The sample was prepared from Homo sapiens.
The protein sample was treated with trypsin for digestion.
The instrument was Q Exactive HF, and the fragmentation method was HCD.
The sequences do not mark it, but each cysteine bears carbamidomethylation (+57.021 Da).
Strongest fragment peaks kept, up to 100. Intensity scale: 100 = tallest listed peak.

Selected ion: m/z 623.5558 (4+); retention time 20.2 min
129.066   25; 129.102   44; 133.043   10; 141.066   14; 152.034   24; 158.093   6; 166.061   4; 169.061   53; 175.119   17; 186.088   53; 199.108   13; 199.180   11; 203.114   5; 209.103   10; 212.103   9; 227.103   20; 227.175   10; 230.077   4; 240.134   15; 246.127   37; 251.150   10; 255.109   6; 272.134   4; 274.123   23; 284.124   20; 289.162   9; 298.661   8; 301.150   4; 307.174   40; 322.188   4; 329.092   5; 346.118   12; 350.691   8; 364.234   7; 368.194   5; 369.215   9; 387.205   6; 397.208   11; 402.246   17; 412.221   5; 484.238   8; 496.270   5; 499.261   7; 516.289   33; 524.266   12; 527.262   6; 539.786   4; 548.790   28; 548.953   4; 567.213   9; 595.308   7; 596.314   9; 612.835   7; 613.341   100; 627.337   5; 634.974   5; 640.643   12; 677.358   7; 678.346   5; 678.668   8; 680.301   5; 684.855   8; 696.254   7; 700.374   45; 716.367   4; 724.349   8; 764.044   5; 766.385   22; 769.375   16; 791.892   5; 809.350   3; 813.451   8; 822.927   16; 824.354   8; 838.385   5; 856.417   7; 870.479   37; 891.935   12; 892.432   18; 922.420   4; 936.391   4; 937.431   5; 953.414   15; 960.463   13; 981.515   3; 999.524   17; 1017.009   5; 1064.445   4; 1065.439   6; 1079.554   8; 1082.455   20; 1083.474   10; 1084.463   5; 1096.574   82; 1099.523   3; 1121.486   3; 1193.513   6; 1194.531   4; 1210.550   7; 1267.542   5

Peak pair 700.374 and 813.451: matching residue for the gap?
The spacing comes out at 113.077. That corresponds to leucine or isoleucine (L/I), residue mass 113.084.

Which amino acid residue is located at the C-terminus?
Arginine (R)

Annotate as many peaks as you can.
175.119 y(1) | 289.162 y(2) | 402.246 y(3) | 516.289 y(4) | 613.341 y(5) | 307.174 y(5) 2+ | 700.374 y(6) | 350.691 y(6) 2+ | 813.451 y(7) | 870.479 y(8) | 999.524 y(9) | 1096.574 y(10) | 548.790 y(10) 2+ | 612.835 y(11) 2+ | 677.358 y(12) 2+ | 791.892 y(14) 2+ | 856.417 y(15) 2+ | 891.935 y(16) 2+ | 960.463 y(17) 2+ | 640.643 y(17) 3+ | 1017.009 y(18) 2+ | 678.346 y(18) 3+ | 769.375 y(20) 3+ | 186.088 b(2) | 346.118 b(3) | 1267.542 b(11) | 272.134 y(2)-NH3 | 499.261 y(4)-NH3 | 596.314 y(5)-NH3 | 298.661 y(5)-NH3 2+ | 981.515 y(9)-H2O | 1079.554 y(10)-NH3 | 539.786 y(10)-H2O 2+ | 169.061 b(2)-NH3 | 329.092 b(3)-NH3 | 158.093 a(2) | 199.108 internal-PE-CO | 199.180 internal-II-CO | 209.103 internal-HA | 212.103 internal-PN | 227.103 internal-PE | 227.175 internal-II | 230.077 internal-ND | 246.127 internal-CI-CO | 251.150 internal-IH | 274.123 internal-CI | 284.124 internal-PEG | 322.188 internal-IHA | 364.234 internal-IIH | 387.205 internal-CII | 397.208 internal-PEGL | 412.221 internal-KPEG | 484.238 internal-EKPE | 524.266 internal-CIIH | 133.043 imm(C(cam)) | 892.432 y(16) 2+ 13C

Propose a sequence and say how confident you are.
GQCIIHAENDEKPEGLSPNLNR
How sure: near certain

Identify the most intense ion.
m/z: 613.341 | Ion: y(5) | Description: the last 5 residues (PNLNR), charge 1+

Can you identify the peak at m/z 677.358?
m/z 677.358 is y(12) 2+: the last 12 residues (EKPEGLSPNLNR), charge 2+.